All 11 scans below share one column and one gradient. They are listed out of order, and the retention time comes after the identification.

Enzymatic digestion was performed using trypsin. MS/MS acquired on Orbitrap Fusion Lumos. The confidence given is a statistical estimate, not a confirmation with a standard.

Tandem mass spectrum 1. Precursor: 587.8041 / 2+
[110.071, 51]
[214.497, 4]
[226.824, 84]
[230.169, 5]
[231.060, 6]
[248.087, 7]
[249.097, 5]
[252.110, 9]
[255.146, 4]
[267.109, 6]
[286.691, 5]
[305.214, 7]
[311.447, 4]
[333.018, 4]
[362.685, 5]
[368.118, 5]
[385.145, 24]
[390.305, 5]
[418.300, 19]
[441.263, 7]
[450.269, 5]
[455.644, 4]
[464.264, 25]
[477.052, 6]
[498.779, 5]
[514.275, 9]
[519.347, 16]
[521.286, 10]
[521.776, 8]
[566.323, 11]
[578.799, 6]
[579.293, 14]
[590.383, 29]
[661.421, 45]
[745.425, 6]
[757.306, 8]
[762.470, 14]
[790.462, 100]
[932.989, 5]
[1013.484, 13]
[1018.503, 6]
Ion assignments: [(248.087, "y2 +ND"), (385.145, "y3 +H"), (757.306, "y7"), (418.300, "b1 +[+304.2071]-I"), (519.347, "b2 +T"), (590.383, "b3 +A"), (661.421, "b4 +A"), (790.462, "b5 +E"), (464.264, "b6++ +H"), (521.286, "b7++ +N"), (231.060, "y2-NH3"), (368.118, "y3-NH3"), (390.305, "a1"), (762.470, "a5"), (578.799, "p-H2O++"), (579.293, "p-NH3++"), (249.097, "internal EH-H2O"), (252.110, "internal HN"), (267.109, "internal EH"), (110.071, "imm(H)"), (305.214, "cleaved tag")]
Best hit: [+304.2071]-ITAAEHND (firm, 99%)
RT: 35.5 min

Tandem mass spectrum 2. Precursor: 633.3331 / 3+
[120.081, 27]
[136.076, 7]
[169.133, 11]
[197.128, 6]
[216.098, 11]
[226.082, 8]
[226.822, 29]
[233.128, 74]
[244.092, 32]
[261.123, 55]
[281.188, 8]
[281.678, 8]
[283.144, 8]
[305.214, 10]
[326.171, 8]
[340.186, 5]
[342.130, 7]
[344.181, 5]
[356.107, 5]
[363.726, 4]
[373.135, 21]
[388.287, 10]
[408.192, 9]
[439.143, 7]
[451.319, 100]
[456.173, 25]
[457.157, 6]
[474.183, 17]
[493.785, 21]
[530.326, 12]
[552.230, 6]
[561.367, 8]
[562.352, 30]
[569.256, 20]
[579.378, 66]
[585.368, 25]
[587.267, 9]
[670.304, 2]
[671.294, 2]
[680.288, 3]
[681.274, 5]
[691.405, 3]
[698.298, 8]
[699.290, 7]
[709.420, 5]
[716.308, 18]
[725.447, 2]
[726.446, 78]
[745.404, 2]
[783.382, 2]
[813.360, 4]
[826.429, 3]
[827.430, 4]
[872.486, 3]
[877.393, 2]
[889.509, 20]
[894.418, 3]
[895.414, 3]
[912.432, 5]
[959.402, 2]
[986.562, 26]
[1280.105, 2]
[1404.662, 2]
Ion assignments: [(451.319, "y1 +K[+304.2071]"), (579.378, "y2 +Q"), (726.446, "y3 +F"), (363.726, "y3++"), (889.509, "y4 +Y"), (986.562, "y5 +P"), (493.785, "y5++"), (244.092, "b2 +NE"), (373.135, "b3 +E"), (474.183, "b4 +T"), (587.267, "b5 +L"), (716.308, "b6 +E"), (813.360, "b7 +P"), (912.432, "b8 +V"), (561.367, "y2-H2O"), (562.352, "y2-NH3"), (281.678, "y2-NH3++"), (709.420, "y3-NH3"), (872.486, "y4-NH3"), (226.082, "b2-H2O"), (356.107, "b3-NH3"), (456.173, "b4-H2O"), (457.157, "b4-NH3"), (569.256, "b5-H2O"), (698.298, "b6-H2O"), (894.418, "b8-H2O"), (216.098, "a2"), (169.133, "internal PV-CO"), (197.128, "internal PV"), (233.128, "internal PY-CO"), (261.123, "internal PY"), (326.171, "internal EPV"), (340.186, "internal LEP"), (344.181, "internal ETL"), (408.192, "internal PYF"), (120.081, "imm(F)"), (136.076, "imm(Y)"), (305.214, "cleaved tag"), (895.414, "b8-H2O isotope")]
Best hit: NEETLEPVPYFQK[+304.2071] (firm, 99%)
RT: 70.5 min

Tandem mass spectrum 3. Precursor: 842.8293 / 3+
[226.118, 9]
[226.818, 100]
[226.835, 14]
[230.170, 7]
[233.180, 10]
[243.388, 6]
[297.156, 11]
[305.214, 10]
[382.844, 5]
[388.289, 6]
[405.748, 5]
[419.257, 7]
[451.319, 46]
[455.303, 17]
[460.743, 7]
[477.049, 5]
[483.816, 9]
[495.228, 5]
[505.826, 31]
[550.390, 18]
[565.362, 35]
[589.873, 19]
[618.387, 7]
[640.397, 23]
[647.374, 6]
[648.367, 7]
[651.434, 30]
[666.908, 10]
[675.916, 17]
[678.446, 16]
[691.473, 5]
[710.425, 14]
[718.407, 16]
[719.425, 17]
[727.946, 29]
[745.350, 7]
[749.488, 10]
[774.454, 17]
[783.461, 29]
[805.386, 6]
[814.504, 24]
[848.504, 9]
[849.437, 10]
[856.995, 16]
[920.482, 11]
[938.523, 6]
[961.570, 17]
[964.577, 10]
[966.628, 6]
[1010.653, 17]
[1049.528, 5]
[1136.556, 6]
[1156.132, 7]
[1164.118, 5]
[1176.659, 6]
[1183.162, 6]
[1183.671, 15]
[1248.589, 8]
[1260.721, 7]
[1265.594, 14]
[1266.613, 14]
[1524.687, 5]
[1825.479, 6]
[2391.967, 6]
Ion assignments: [(451.319, "y1 +K[+304.2071]"), (550.390, "y2 +V"), (651.434, "y3 +T"), (814.504, "y4 +Y"), (961.570, "y5 +F"), (1176.659, "y7 +SQ"), (455.303, "b3++ +[+304.2071]-K[+304.2071]TA"), (1010.653, "b4 +T"), (505.826, "b4++"), (589.873, "b6++ +PA"), (640.397, "b7++ +T"), (675.916, "b8++ +A"), (719.425, "b9++ +S"), (783.461, "b10++ +Q"), (856.995, "b11++ +F"), (938.523, "b12++ +Y"), (666.908, "b8-H2O++"), (710.425, "b9-H2O++"), (774.454, "b10-H2O++"), (305.214, "cleaved tag")]
Best hit: [+304.2071]-K[+304.2071]TATPATASQFYTVK[+304.2071] (firm, 99%)
RT: 61.0 min

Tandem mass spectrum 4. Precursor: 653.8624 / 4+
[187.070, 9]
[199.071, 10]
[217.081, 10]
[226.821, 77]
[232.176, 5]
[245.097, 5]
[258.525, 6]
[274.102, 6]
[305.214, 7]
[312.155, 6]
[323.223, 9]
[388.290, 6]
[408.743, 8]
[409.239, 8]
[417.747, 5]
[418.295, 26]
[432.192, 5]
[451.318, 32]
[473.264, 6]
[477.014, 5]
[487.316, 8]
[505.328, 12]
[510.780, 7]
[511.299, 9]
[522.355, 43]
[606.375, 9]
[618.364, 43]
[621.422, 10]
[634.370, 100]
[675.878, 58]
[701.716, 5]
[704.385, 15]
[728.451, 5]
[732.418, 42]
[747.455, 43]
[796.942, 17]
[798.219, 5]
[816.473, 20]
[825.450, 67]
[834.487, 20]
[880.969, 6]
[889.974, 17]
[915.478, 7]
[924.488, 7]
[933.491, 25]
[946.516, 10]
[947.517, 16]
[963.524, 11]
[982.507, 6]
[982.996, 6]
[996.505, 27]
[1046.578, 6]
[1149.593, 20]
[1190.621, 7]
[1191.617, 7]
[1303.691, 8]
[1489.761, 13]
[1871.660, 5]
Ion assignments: [(451.318, "y1 +K[+304.2071]"), (522.355, "y2 +A"), (621.422, "y3 +V"), (511.299, "y6++ +RDE"), (618.364, "y8++ +TL"), (675.878, "y9++ +D"), (732.418, "y10++ +I"), (796.942, "y11++ +Q[+0.9840]"), (825.450, "y12++ +G"), (889.974, "y13++ +E"), (933.491, "y14++ +S"), (418.295, "b1 +[+304.2071]-I"), (505.328, "b2 +S"), (634.370, "b3 +E"), (747.455, "b4 +L"), (834.487, "b5 +S"), (963.524, "b6 +E"), (1149.593, "b8 +GQ[+0.9840]"), (996.505, "b15++"), (880.969, "y13-H2O++"), (924.488, "y14-H2O++"), (487.316, "b2-H2O"), (816.473, "b5-H2O"), (606.375, "a3"), (187.070, "internal EG"), (199.071, "internal SE-H2O"), (217.081, "internal SE"), (274.102, "internal SEG"), (305.214, "cleaved tag")]
Best hit: [+304.2071]-ISELSEGQ[+0.9840]IDTLRDEVAK[+304.2071] (firm, 99%)
RT: 79.8 min

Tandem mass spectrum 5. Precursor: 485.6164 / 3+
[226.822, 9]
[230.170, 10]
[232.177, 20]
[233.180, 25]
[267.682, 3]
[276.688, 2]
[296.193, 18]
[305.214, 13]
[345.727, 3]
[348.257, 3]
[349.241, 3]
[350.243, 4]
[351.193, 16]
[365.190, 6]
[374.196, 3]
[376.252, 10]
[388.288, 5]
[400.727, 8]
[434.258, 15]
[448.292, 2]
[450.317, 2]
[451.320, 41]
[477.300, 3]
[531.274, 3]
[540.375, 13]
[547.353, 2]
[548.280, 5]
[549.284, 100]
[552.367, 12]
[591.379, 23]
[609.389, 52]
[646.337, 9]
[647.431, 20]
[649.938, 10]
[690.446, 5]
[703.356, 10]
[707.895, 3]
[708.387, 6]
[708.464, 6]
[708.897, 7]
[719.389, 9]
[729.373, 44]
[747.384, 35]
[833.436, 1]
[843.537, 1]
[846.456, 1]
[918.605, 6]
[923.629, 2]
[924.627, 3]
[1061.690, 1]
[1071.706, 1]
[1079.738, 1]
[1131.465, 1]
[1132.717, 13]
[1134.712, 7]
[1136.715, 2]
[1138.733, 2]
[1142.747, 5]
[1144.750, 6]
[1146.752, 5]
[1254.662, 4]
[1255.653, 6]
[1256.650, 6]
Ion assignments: [(451.320, "y1 +K[+304.2071]"), (552.367, "y2 +T"), (276.688, "y2++"), (609.389, "y3 +G"), (708.464, "y4 +V"), (434.258, "b1 +[+304.2071]-E"), (549.284, "b2 +D"), (646.337, "b3 +P"), (747.384, "b4 +T"), (846.456, "b5 +V"), (267.682, "y2-H2O++"), (591.379, "y3-H2O"), (296.193, "y3-H2O++"), (690.446, "y4-H2O"), (345.727, "y4-H2O++"), (531.274, "b2-H2O"), (729.373, "b4-H2O"), (719.389, "a4"), (305.214, "cleaved tag")]
Best hit: [+304.2071]-EDPTVGTK[+304.2071] (firm, 99%)
RT: 42.5 min

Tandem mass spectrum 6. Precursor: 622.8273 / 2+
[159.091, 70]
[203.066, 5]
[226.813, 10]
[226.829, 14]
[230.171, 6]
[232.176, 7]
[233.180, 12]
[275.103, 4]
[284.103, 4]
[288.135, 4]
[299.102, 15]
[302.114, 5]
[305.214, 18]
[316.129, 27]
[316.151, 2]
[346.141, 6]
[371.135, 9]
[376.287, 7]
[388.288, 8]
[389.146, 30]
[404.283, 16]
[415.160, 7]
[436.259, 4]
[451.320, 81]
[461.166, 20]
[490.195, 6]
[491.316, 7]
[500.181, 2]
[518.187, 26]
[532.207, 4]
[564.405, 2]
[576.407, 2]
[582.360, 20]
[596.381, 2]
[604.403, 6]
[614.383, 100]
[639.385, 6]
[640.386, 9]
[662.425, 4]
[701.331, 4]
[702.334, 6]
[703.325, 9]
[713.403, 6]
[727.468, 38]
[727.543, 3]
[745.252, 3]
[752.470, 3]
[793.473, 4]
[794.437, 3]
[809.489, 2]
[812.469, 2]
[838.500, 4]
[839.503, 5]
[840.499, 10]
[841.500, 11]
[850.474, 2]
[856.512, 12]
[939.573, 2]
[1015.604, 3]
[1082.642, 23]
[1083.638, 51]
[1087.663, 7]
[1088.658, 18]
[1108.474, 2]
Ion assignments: [(451.320, "y1 +K[+304.2071]"), (614.383, "y2 +Y"), (727.468, "y3 +I"), (856.512, "y4 +E"), (203.066, "b2 +SD"), (389.146, "b3 +W"), (518.187, "b4 +E"), (838.500, "y4-H2O"), (371.135, "b3-H2O"), (500.181, "b4-H2O"), (490.195, "a4"), (288.135, "internal WE-CO"), (302.114, "internal DW"), (316.129, "internal WE"), (159.091, "imm(W)"), (305.214, "cleaved tag")]
Best hit: SDWEIYK[+304.2071] (firm, 98%)
RT: 61.2 min

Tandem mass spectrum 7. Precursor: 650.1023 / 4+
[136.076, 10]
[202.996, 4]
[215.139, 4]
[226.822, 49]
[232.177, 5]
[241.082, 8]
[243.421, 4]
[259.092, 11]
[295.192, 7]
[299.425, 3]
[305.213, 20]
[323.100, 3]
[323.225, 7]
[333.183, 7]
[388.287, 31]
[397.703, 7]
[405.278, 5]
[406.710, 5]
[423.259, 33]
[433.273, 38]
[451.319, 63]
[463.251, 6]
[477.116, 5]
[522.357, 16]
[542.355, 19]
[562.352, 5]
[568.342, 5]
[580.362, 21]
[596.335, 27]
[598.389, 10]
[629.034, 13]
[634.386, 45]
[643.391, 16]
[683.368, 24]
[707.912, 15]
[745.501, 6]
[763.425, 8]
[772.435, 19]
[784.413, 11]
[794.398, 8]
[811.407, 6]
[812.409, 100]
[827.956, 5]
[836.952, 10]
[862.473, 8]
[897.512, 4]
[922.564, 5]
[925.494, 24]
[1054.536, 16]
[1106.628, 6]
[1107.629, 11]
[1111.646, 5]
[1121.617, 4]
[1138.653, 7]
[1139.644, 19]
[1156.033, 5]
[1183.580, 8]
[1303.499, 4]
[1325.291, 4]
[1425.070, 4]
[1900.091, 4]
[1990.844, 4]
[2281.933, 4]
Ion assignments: [(451.319, "y1 +K[+304.2071]"), (580.362, "y2 +E"), (542.355, "y4++ +K[+304.2071]A"), (643.391, "y5++ +W[+15.9949]"), (707.912, "y6++ +E"), (772.435, "y7++ +E"), (836.952, "y8++ +E"), (433.273, "b1 +[+304.2071]-Q"), (596.335, "b2 +Y"), (683.368, "b3 +S"), (812.409, "b4 +E"), (925.494, "b5 +L"), (1054.536, "b6 +E"), (1183.580, "b7 +E"), (562.352, "y2-H2O"), (763.425, "y7-H2O++"), (827.956, "y8-H2O++"), (794.398, "b4-H2O"), (405.278, "a1"), (568.342, "a2"), (784.413, "a4"), (241.082, "internal EE-H2O"), (259.092, "internal EE"), (136.076, "imm(Y)"), (305.213, "cleaved tag")]
Best hit: [+304.2071]-QYSELEEEW[+15.9949]K[+304.2071]AEK[+304.2071] (good, 90%)
RT: 56.6 min

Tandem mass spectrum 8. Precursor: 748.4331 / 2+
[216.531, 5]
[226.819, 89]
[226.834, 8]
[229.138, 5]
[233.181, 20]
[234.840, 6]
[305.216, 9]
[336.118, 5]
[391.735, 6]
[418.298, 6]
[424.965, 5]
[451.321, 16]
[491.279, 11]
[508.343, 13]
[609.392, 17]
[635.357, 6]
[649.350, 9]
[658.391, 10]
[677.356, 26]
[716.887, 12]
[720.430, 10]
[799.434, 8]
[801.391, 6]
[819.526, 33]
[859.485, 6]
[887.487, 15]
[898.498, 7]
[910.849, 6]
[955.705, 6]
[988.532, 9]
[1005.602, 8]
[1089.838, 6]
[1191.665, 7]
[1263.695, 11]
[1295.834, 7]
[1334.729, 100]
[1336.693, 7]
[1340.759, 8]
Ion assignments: [(451.321, "y1 +K[+304.2071]"), (508.343, "y2 +G"), (609.392, "y3 +T"), (819.526, "y5 +PL"), (1005.602, "y7 +GE"), (491.279, "b2 +[+304.2071]-GQ[+0.9840]"), (677.356, "b4 +GE"), (887.487, "b6 +PL"), (988.532, "b7 +T"), (649.350, "a4"), (859.485, "a6"), (305.216, "cleaved tag")]
Best hit: [+304.2071]-GQ[+0.9840]GEPLTGK[+304.2071] (firm, 98%)
RT: 47.8 min

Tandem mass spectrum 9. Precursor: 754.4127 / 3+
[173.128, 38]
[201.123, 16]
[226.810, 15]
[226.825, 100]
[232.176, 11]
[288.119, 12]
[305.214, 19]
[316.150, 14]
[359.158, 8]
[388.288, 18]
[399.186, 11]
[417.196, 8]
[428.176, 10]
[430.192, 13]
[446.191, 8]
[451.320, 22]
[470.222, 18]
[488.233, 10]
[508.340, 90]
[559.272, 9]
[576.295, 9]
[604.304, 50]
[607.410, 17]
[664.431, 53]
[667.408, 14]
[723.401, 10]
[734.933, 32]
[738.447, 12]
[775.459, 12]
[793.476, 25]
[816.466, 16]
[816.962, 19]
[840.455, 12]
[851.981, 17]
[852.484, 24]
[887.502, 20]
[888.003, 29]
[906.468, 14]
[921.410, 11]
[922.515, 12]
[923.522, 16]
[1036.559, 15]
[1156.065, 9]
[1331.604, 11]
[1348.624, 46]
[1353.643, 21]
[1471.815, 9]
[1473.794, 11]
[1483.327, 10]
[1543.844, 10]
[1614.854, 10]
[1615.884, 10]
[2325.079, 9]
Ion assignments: [(451.320, "y1 +K[+304.2071]"), (508.340, "y2 +G"), (607.410, "y3 +V"), (664.431, "y4 +G"), (793.476, "y5 +E"), (922.515, "y6 +E"), (1036.559, "y7 +N"), (734.933, "y8++ +K[+304.2071]"), (816.466, "y9++ +Y"), (851.981, "y10++ +A"), (887.502, "y11++ +A"), (201.123, "b2 +SI"), (316.150, "b3 +D"), (417.196, "b4 +T"), (488.233, "b5 +A"), (559.272, "b6 +A"), (775.459, "y5-H2O"), (399.186, "b4-H2O"), (470.222, "b5-H2O"), (173.128, "a2"), (288.119, "internal DTA"), (359.158, "internal DTAA"), (667.408, "internal AYK[+304.2071]"), (738.447, "internal AAYK[+304.2071]"), (305.214, "cleaved tag"), (816.962, "y9++ isotope"), (852.484, "y10++ isotope"), (888.003, "y11++ isotope")]
Best hit: SIDTAAAYK[+304.2071]NEEGVGK[+304.2071] (firm, 99%)
RT: 49.4 min

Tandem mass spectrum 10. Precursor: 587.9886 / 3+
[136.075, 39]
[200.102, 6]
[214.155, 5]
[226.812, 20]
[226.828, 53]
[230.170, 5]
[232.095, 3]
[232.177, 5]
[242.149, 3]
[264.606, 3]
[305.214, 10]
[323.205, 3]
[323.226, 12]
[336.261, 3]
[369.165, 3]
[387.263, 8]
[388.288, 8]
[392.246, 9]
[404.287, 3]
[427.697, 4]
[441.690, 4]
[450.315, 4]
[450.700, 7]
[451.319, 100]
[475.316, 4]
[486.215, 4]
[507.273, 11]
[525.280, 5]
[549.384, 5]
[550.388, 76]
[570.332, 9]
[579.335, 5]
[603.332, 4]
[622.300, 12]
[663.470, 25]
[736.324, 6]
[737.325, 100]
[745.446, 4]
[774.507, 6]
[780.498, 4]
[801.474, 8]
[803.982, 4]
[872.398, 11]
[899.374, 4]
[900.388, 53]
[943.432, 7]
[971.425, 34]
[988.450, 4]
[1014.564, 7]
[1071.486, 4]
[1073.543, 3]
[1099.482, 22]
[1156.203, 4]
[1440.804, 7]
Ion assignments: [(451.319, "y1 +K[+304.2071]"), (550.388, "y2 +V"), (663.470, "y3 +L"), (392.246, "b1 +[+304.2071]-S"), (507.273, "b2 +D"), (622.300, "b3 +N[+0.9840]"), (737.325, "b4 +D"), (900.388, "b5 +Y"), (971.425, "b6 +A"), (1099.482, "b7 +Q"), (774.507, "y4-NH3"), (872.398, "a5"), (943.432, "a6"), (1071.486, "a7"), (200.102, "internal AQ"), (214.155, "internal QL-CO"), (242.149, "internal QL"), (136.075, "imm(Y)"), (305.214, "cleaved tag")]
Best hit: [+304.2071]-SDN[+0.9840]DYAQLVK[+304.2071] (firm, 99%)
RT: 60.6 min

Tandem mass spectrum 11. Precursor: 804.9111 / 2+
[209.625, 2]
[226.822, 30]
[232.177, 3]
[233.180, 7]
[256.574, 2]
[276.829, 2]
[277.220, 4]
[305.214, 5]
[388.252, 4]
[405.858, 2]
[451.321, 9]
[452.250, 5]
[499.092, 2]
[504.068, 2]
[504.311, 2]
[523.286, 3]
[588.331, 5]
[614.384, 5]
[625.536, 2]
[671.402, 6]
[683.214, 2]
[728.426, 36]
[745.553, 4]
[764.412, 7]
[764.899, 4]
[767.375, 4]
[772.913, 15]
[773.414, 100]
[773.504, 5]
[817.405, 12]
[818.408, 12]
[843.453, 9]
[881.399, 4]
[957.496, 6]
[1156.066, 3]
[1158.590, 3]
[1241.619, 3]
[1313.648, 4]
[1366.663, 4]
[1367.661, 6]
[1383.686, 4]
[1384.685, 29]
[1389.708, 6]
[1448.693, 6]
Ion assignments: [(451.321, "y1 +K[+304.2071]"), (614.384, "y2 +Y"), (671.402, "y3 +G"), (728.426, "y4 +G"), (843.453, "y5 +N[+0.9840]"), (957.496, "y6 +N"), (452.250, "b1 +[+304.2071]-M[+15.9949]"), (523.286, "b2 +A"), (881.399, "b5 +ENN[+0.9840]"), (588.331, "b3-CH4SO"), (817.405, "b5-CH4SO"), (772.913, "p-CH4SO++"), (305.214, "cleaved tag"), (818.408, "b5-CH4SO isotope")]
Best hit: [+304.2071]-M[+15.9949]AENN[+0.9840]GGYK[+304.2071] (firm, 99%)
RT: 37.0 min